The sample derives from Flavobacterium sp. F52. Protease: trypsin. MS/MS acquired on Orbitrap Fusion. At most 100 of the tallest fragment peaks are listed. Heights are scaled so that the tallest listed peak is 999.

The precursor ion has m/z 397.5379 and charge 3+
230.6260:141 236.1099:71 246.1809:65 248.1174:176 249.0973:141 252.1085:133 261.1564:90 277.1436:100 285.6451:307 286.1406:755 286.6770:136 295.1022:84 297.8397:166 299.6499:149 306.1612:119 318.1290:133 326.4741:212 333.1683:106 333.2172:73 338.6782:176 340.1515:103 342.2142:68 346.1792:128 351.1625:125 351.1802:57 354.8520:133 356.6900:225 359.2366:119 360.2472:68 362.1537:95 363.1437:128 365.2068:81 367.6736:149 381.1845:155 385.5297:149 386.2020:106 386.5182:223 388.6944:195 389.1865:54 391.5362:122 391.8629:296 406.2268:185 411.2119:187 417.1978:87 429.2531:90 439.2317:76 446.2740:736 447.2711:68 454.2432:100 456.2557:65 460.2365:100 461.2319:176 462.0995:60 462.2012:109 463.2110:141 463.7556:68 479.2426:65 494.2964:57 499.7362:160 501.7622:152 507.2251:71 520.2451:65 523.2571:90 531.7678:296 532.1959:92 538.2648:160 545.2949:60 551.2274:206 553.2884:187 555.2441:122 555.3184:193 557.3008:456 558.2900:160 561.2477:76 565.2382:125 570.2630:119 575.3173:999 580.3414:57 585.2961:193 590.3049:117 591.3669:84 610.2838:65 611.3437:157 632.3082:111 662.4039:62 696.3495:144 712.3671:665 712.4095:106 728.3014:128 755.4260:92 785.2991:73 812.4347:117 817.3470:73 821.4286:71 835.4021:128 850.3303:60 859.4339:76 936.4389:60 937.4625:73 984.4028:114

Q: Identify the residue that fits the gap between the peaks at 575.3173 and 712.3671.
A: Observed 137.0498, residue mass 137.0589, matched to histidine (H).

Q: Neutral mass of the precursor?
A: The neutral mass is 1189.592 Da, from (m/z − 1.00728) × 3.

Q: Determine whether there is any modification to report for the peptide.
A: No, there is none to report.

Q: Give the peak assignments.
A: 359.2366: y3 +IAR, 446.2740: y4 +S, 575.3173: y5 +E, 712.3671: y6 +H, 356.6900: y6++, 406.2268: y7++ +V, 531.7678: y9++ +HN, 354.8520: y9+++, 479.2426: b4, 342.2142: y3-NH3, 429.2531: y4-NH3, 557.3008: y5-H2O, 558.2900: y5-NH3, 454.2432: y8-H2O++, 523.2571: y9-NH3++, 248.1174: b2-H2O, 249.0973: b2-NH3, 362.1537: b3-H2O, 363.1437: b3-NH3, 461.2319: b4-H2O, 462.2012: b4-NH3, 299.6499: b5-H2O++, 728.3014: b6-NH3, 499.7362: b9-H2O++, 391.5362: precursor-H2O+++, 391.8629: precursor-NH3+++, 351.1802: internal HNV

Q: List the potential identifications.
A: QHNVHESIAR (99%)